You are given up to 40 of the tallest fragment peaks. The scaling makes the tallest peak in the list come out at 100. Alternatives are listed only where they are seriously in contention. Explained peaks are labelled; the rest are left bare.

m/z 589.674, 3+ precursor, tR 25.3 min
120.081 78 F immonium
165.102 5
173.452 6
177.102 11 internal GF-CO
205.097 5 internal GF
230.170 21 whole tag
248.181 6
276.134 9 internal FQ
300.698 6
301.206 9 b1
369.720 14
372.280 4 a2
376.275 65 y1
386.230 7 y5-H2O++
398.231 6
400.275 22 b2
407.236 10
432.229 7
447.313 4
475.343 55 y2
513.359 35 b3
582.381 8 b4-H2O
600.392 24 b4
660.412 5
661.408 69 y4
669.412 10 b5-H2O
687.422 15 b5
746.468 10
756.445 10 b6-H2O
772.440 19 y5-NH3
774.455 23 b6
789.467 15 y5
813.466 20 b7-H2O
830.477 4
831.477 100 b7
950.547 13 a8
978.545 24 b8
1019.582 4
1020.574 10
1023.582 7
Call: [TMT6plex]-AVLSSSGFQADVK[TMT6plex]
Assignment confidence: secure
Alternative assignments: n/a
Modified residues: a TMT 6/10/11-plex tag on the N-terminus and a TMT 6/10/11-plex tag on K13; Molecular formula: C73[13C]8H133N17[15N]2O24; Calculated monoisotopic mass: 1765.9980 Da; Matched intensity: 87%; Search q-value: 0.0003; Protein's organism: Arabidopsis thaliana; Observed mass: 1766.000 Da; Residues the ladder does not order: A10-D11

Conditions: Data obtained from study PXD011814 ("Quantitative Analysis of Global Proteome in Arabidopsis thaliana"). Derived from Arabidopsis thaliana. Recorded for this sample: material: seedling. Enzymatic digestion was performed using trypsin. MS instrument: Q Exactive | fragmentation: HCD.